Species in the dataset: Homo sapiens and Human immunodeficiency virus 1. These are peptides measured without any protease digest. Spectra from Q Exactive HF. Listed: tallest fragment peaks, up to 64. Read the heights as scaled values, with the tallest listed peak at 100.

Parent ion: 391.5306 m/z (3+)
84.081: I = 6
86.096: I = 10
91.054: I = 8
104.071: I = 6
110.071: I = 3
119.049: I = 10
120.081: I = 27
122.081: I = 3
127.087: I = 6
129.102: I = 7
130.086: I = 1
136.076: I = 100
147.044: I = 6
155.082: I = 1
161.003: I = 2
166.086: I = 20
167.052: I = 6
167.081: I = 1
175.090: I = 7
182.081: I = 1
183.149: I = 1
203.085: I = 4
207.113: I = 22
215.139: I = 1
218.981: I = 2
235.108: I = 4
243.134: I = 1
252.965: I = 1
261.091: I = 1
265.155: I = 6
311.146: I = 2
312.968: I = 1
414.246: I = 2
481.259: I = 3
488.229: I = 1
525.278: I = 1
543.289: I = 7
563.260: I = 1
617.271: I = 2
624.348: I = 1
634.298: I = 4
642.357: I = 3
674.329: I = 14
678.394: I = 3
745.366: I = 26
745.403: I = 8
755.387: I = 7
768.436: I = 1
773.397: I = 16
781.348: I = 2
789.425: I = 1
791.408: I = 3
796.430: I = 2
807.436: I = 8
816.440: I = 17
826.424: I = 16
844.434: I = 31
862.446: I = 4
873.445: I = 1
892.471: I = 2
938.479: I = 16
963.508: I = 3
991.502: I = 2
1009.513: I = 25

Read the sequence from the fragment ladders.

Charge 3+ and m/z 391.5306 put the neutral mass of the precursor at 1171.570 Da.

Here is the y series, read from the C-terminus and starting from water plus a proton (19.018):
y1 166.086: +147.068 = F
y2 265.155: +99.069 = V
y? 678.394: +413.239 = an open gap
y? 807.436: +129.042 = E
y? 938.479: +131.043 = M
y? 1009.513: +71.034 = A
Spacing between the final y ion and MH+: 163.06 = Y

From these steps alone: YAME[gap 413.239]VF.

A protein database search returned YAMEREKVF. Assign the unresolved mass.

Gap 413.239 -> REK (413.239)
Its calculated mass is 1171.570 Da, and the precursor gives 1171.570.

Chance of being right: 99%
Annotation: 84.081 -> Imm-K-NH3, 120.081 -> Imm-F, 136.076 -> Imm-Y, 166.086 -> y1, 175.090 -> internal-AM-CO, 203.085 -> internal-AM, 207.113 -> a2, 235.108 -> b2, 261.091 -> internal-ME, 265.155 -> y2, 414.246 -> internal-REK, 488.229 -> internal-AMER, 543.289 -> internal-EREK, 678.394 -> y5, 789.425 -> y6-H2O, 807.436 -> y6, 938.479 -> y7, 991.502 -> y8-H2O, 1009.513 -> y8